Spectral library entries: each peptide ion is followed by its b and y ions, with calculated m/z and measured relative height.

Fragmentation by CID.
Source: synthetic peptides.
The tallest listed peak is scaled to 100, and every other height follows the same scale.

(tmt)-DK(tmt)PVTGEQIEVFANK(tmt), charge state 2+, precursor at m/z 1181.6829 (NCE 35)
1987.090   3 b14
1873.047   6 b13
1802.010   4 b12
1660.911   15 y13
1654.942   10 b11
1563.858   3 y12
1555.873   8 b10
1464.790   8 y11
1426.831   6 b9
1363.742   8 y10
1313.747   11 b8
1306.720   6 y9
1056.645   1 b6
1049.619   7 y7
1009.588   100 y14++
999.624   4 b5
994.049   1 b14++
937.027   4 b13++
936.535   10 y6
898.576   11 b4
827.974   4 b11++
807.493   8 y5
778.440   8 b10++
708.424   21 y4
702.455   14 b2
657.377   1 b8++
561.356   13 y3
490.319   4 y2
376.276   3 y1
345.197   1 b1

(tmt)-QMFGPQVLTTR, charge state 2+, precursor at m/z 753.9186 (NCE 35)
1332.718   20 b10
1231.671   13 b9
1149.609   89 y10
1130.623   48 b8
1018.568   100 y9
1017.539   49 b7
918.471   39 b6
871.500   72 y8
814.478   36 y7
790.412   3 b5
717.425   13 y6
693.359   55 b4
636.338   89 b3
589.367   15 y5
575.308   4 y10++
490.298   31 y4
489.269   66 b2
407.743   4 y7++
377.214   16 y3
359.216   10 y6++
358.229   79 b1
276.167   4 y2

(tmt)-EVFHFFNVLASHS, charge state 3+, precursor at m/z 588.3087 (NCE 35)
1036.545   1 b6
1021.510   19 y9
889.477   4 b5
874.442   31 y8
829.438   2 b12++
760.909   18 b11++
742.409   36 b4
727.373   33 y7
717.393   38 b10++
702.857   4 y12++
681.874   38 b9++
625.332   91 b8++
613.330   9 y6
605.350   53 b3
579.788   30 y10++
575.798   77 b7++
518.776   26 b6++
514.262   30 y5
511.259   5 y9++
458.281   11 b2
445.242   81 b5++
437.725   1 y8++
401.178   10 y4
371.708   100 b4++
364.190   1 y7++
359.213   5 b1
330.141   6 y3
243.109   8 y2

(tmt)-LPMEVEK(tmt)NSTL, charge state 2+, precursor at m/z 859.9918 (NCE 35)
1376.729   100 y10
1279.677   3 y9
1148.636   7 y8
1019.593   13 y7
928.501   10 b6
920.525   10 y6
799.459   5 b5
794.444   77 b10++
791.482   16 y5
743.921   18 b9++
700.390   30 b4
688.868   14 y10++
643.383   8 b7++
571.348   3 b3
440.307   1 b2
343.254   37 b1

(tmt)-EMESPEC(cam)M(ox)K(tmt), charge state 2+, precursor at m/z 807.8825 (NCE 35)
1256.552   22 y8
1239.489   11 b8
1125.512   10 y7
1092.454   8 b7
996.469   47 y6
932.423   67 b6
909.437   43 y5
706.328   57 b4
683.342   21 y3
619.296   100 b3
523.311   2 y2
490.253   24 b2
376.276   14 y1
359.213   27 b1

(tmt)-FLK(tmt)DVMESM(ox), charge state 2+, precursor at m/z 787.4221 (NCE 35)
1408.791   2 b8
1321.759   5 b7
1197.606   5 y8
1192.716   6 b6
1084.522   4 y7
1061.676   7 b5
962.608   17 b4
847.581   3 b3
727.264   3 y6
704.899   58 b8++
661.383   78 b7++
612.237   11 y5
599.306   2 y8++
596.862   30 b6++
531.342   17 b5++
513.168   3 y4
490.323   5 b2
481.807   100 b4++
382.128   1 y3
377.239   6 b1
253.085   2 y2

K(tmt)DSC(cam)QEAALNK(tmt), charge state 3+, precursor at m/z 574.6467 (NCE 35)
977.456   2 b6
874.520   1 y6
848.413   1 b5
745.477   5 y5
720.355   1 b4
682.838   3 y10++
674.440   26 y4
673.832   14 b10++
625.324   1 y9++
616.811   100 b9++
603.403   29 y3
581.808   2 y8++
560.324   70 b3
524.750   18 b7++
501.793   3 y7++
490.319   57 y2
489.232   11 b6++
473.292   15 b2
437.763   1 y6++
424.710   2 b5++
376.276   19 y1
373.242   2 y5++
302.205   1 y3++

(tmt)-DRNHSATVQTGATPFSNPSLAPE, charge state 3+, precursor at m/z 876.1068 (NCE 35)
1191.604   100 b21++
1159.563   4 y11
1156.085   57 b20++
1141.562   5 y22++
1110.585   1 b8
1099.543   3 b19++
1058.515   6 y10
1056.027   2 b18++
1011.517   1 b7
1007.501   26 b17++
950.479   5 b16++
906.963   4 b15++
839.432   1 b5
833.429   3 b14++
814.394   5 y8
784.903   19 b13++
752.400   2 b4
734.379   11 b12++
727.362   39 y7
698.860   2 b11++
670.349   2 b10++
619.826   5 b9++
613.319   4 y6
555.796   2 b8++
345.197   3 b1
316.150   3 y3
245.113   2 y2

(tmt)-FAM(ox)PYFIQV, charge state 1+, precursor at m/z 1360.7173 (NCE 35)
1243.638   68 b8
1115.580   100 b7
1002.496   61 b6
984.486   3 y8
913.449   3 y7
855.427   16 b5
766.413   17 y6
692.364   1 b4
595.311   27 b3
448.276   10 b2

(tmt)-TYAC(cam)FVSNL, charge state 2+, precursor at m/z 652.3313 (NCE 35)
1172.561   3 b8
1058.518   29 b7
973.445   3 y8
971.486   100 b6
872.417   47 b5
810.381   3 y7
739.344   8 y6
725.349   21 b4
579.314   16 y5
565.318   18 b3
494.281   11 b2
432.245   11 y4
333.177   32 y3
331.218   3 b1
246.145   11 y2

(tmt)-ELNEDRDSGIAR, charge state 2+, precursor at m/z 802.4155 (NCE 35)
1429.712   12 b11
1358.675   2 b10
1245.618   4 y11
1188.569   1 b8
1101.537   81 b7
1018.491   1 y9
986.510   7 b6
889.449   7 y8
830.409   64 b5
774.422   34 y7
715.382   40 b4
679.841   3 b10++
623.299   37 b9++
618.321   22 y6
586.340   6 b3
551.272   4 b7++
503.294   100 y5
472.297   4 b2
445.228   2 y8++
416.262   2 y4
387.714   2 y7++
359.240   8 y3